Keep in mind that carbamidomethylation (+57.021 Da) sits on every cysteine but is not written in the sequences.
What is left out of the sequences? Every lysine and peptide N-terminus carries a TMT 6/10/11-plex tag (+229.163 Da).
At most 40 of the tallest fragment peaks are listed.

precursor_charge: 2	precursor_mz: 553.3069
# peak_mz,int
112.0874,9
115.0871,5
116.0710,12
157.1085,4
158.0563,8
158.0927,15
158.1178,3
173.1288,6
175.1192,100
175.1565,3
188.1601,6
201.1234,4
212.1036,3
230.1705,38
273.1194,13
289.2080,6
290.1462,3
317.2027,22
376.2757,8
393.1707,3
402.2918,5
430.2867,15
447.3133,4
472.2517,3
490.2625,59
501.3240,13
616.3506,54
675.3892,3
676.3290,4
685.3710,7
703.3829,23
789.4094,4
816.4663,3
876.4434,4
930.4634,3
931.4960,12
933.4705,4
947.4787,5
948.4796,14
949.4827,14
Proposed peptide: SLADSLDR
Est. probability: 99%
Other candidates: -
PTMs: only the fixed ones | Molecular formula: C43[13C]4H81N12[15N]O17 | Theoretical neutral mass: 1104.5978 Da | Organism: Mus musculus | Order not fixed by the main ion series: none
Fragment ions: 175.12 [y1], 290.15 [y2], 490.26 [y4], 676.33 [y6], 789.41 [y7], 317.20 [b1], 430.29 [b2], 501.32 [b3], 616.35 [b4], 703.38 [b5], 816.47 [b6], 931.50 [b7], 157.11 [y1-H2O], 158.09 [y1-NH3], 273.12 [y2-NH3], 472.25 [y4-H2O], 685.37 [b5-H2O], 289.21 [a1], 402.29 [a2], 675.39 [a5], 173.13 [int. SL-CO], 201.12 [int. SL], 112.09 [immonium R-NH3], 230.17 [intact tag]

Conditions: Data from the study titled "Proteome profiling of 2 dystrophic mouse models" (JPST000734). The sample derives from Mus musculus. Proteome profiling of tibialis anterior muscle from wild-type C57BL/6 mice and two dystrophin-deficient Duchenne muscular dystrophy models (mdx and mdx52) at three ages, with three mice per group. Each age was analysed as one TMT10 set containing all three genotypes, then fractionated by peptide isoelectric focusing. Digest: trypsin. The fragmentation method was HCD, and the measurements were made on Q Exactive.